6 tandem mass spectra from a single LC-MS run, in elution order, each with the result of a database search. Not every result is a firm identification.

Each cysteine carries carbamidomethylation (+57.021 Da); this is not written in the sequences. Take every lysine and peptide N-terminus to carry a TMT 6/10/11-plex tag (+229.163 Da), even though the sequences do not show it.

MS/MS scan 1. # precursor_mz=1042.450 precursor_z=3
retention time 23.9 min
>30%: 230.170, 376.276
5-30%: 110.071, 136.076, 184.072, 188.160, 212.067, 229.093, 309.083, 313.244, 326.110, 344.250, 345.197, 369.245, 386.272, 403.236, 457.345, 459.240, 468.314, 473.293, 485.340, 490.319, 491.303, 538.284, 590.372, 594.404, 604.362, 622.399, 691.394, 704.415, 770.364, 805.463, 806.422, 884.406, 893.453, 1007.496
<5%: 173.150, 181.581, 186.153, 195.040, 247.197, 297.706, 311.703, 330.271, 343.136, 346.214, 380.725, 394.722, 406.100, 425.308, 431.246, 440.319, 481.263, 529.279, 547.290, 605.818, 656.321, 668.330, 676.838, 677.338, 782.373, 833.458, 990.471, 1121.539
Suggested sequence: RVHS(ph)NSSNY(ph)NNNNNNNSDSNNK
Estimated confidence: 0.85
Next best: RVHS(ph)NSS(ph)NYNNNNNNNSDSNNK, 0.05
Species: Plasmodium falciparum | Precursor neutral mass: 3124.328 Da | Stretches of unproven order: S4-S6, S7-N14
Labelled peaks, taking the likeliest candidate:
230.17	tag ion
376.28	y1
691.39	y4
386.27	b1
490.32	y2
893.45	y6
622.40	b3
604.36	y3
229.09	internal-NN
806.42	y5
403.24	b5-98^2
457.35	a2
1007.50	y7
485.34	b2
594.40	a3
805.46	b5-98
468.31	b2-17
136.08	Imm-Y
110.07	Imm-H
473.29	y2-17
346.21	b4-98^2
311.70	b3^2
1121.54	y8
547.29	b8-98^2
343.14	internal-NNN
990.47	b6

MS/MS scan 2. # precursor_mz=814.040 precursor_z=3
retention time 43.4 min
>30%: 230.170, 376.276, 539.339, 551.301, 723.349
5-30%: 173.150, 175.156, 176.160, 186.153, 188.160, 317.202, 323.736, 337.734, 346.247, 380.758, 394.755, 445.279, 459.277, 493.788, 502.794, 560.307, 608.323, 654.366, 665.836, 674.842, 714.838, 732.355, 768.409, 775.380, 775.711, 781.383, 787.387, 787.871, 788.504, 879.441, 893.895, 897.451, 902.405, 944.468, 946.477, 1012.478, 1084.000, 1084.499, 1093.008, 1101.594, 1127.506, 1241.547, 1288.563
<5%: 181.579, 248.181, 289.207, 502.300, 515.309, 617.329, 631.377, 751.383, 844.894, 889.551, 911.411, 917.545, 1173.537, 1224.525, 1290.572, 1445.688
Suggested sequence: SKNES(ph)DNDDENDYK
Estimated confidence: 0.99
Next best: none
Species: Plasmodium falciparum | Precursor neutral mass: 2439.098 Da | Stretches of unproven order: S5-D6
Labelled peaks:
230.17	tag ion
539.34	y2
376.28	y1
551.30	b6-98^2
723.35	b9-98^2
781.38	precursor-98^3
665.84	b8-98^2
897.45	y5
768.41	y4
654.37	y3
1012.48	y6
902.41	b12-98^2
459.28	b4^2
1241.55	y8
493.79	b5-98^2
879.44	y5-18
394.76	b3^2
317.20	b1
608.32	b7-98^2
787.87	b10-98^2
1127.51	y7
1101.59	b6-98
788.50	b3
337.73	b2^2
289.21	a1
917.55	b4
1224.53	y8-17
1445.69	b9-98
844.89	b11-98^2
889.55	a4
751.38	y4-17

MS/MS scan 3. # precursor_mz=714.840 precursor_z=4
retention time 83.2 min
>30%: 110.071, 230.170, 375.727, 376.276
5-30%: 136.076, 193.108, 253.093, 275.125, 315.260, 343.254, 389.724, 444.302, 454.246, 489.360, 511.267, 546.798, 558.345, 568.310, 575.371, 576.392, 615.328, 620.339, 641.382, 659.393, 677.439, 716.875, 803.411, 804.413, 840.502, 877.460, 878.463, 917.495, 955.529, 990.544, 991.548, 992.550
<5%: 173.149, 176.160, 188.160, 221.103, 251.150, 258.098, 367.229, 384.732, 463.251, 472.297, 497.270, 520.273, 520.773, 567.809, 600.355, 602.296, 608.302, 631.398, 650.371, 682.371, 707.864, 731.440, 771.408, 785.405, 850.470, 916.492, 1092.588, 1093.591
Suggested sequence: LTNT(ph)HENLLS(ph)DHHDYTSLK
Estimated confidence: 0.99
Next best: none
Species: Plasmodium falciparum | Precursor neutral mass: 2855.331 Da | Stretches of unproven order: T4-D11
Labelled peaks:
110.07	Imm-H
230.17	tag ion
376.28	y1
558.35	b3
641.38	b4-98
840.50	y5
955.53	y6
576.39	y3
677.44	y4
511.27	b7-98^2
489.36	y2
253.09	internal-DH
343.25	b1
136.08	Imm-Y
454.25	b6-98^2
444.30	b2
877.46	y13-98^2
546.80	y7^2
275.13	internal-HH
315.26	a1
389.72	b5-98^2
615.33	y8^2
568.31	b8-98^2+i
567.81	b8-98^2
1093.59	y7+i
1092.59	y7

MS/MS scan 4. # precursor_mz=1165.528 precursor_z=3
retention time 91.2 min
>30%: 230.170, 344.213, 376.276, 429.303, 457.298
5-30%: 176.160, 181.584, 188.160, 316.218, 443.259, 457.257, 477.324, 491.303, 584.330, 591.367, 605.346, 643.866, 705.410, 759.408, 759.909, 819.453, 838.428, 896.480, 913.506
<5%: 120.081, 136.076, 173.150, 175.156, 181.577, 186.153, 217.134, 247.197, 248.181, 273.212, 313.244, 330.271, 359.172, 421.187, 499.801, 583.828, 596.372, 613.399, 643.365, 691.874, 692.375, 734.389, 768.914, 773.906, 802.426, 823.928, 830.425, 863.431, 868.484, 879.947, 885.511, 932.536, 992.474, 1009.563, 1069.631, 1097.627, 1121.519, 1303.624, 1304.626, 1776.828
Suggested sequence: NLRNGELAS(ph)FSYEM(ox)ENTS(ph)NINNNTK
Estimated confidence: 0.30
Next best: NLRNGELAS(ph)FSYEM(ox)ENT(ph)SNINNNTK, 0.20; NLRNGELAS(ph)FSY(ph)EM(ox)ENTSNINNNTK, 0.15; NLRNGELAS(ph)FS(ph)YEM(ox)ENTSNINNNTK, 0.15
Species: Plasmodium falciparum | Precursor neutral mass: 3493.562 Da
Labelled peaks, taking the likeliest candidate:
230.17	tag ion
344.21	b1
376.28	y1
457.30	b2
429.30	a2
316.22	a1
819.45	y5
477.32	y2
705.41	y4
913.51	b6
896.48	b6-17
591.37	y3
457.26	b6^2
584.33	b9-98^2+i
885.51	a6
1069.63	a8
583.83	b9-98^2
802.43	y5-17
932.54	y6
120.08	Imm-F
1009.56	b7-17
136.08	Imm-Y
613.40	b3
596.37	b3-17
1097.63	b8

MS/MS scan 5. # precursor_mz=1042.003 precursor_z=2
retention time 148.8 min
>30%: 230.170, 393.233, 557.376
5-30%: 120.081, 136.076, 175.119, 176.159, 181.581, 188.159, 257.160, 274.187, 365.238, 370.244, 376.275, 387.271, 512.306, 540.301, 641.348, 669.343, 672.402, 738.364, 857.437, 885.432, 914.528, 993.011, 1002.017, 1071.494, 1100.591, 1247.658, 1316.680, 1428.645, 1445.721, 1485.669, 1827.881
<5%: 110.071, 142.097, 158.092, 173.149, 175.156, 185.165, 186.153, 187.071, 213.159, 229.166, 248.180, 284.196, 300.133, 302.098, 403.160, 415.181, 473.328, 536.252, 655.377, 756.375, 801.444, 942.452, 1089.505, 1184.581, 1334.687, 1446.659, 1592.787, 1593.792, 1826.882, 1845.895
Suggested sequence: YFES(ph)FGEIEDGIIVR
Estimated confidence: 0.99
Next best: none
Species: Plasmodium falciparum | Precursor neutral mass: 2081.991 Da | Stretches of unproven order: G6-E7, G11-I12
Labelled peaks:
230.17	tag ion
557.38	y5
393.23	b1
175.12	y1
365.24	a1
993.01	precursor-98^2
1071.49	b7-98
540.30	b2
669.34	b3
738.36	b4-98
672.40	y6
257.16	y2-17
512.31	a2
914.53	y8
1428.65	b10-98
120.08	Imm-F
370.24	y3-17
885.43	b5-98
1316.68	y12-98
1485.67	b11-98
1100.59	y10
1247.66	y11
387.27	y3
136.08	Imm-Y
1445.72	y13-98
274.19	y2
641.35	a3
1593.79	y14-98+i
942.45	b6-98
1592.79	y14-98
284.20	internal-GII
185.17	internal-IV-28
213.16	internal-IV
1184.58	b8-98
158.09	y1-17
187.07	internal-GE
801.44	y7
655.38	y6-17
415.18	internal-IEDG
302.10	internal-EDG

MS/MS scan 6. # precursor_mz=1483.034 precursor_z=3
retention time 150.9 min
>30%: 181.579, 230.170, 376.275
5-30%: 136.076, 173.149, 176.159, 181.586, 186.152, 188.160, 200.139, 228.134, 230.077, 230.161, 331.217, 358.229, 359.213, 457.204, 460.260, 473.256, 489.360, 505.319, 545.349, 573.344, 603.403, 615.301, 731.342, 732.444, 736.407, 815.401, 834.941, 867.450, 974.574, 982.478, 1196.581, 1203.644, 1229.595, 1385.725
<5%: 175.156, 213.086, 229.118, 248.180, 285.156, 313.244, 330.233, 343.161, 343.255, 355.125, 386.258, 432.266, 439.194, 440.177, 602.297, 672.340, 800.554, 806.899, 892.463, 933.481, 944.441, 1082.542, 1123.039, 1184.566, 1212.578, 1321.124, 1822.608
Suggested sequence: QDEEIRNDIATDS(ph)S(ph)TVNGININDININDIEENIK
Estimated confidence: 0.35
Next best: QDEEIRNDIATDSS(ph)T(ph)VNGININDININDIEENIK, 0.25; QDEEIRNDIATDS(ph)ST(ph)VNGININDININDIEENIK, 0.20
Species: Plasmodium falciparum | Precursor neutral mass: 4446.080 Da
Labelled peaks, taking the likeliest candidate:
230.17	tag ion
376.28	y1
473.26	b2
615.30	b8^2
815.40	b12^2
489.36	y2
731.34	b4
1229.60	b8
358.23	b1
457.20	internal-NIND
603.40	y3
1203.64	y8
732.44	y4
974.57	y6
343.16	internal-NDI
602.30	b3
1212.58	b8-17
285.16	internal-NGI
330.23	a1

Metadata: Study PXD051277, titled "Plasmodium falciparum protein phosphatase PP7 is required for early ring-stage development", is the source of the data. The sample comes from Plasmodium falciparum 3D7. Sample conditions: strain: 3D7 DiCre PP7-HA:loxP; material: schizonts (saponin-lysed parasite pellet); medium: RPMI 1640 with Albumax II in human erythrocytes; extract: SMOAC phosphopeptide enrichment, basic reversed-phase fractionation; tmt channels: vehicle (DMSO) vs rapamycin-induced PP7 disruption, 5 each; fraction: fraction 4. Proteolytic enzyme: trypsin. For these measurements the instrument was Orbitrap Eclipse and fragmentation was done by HCD.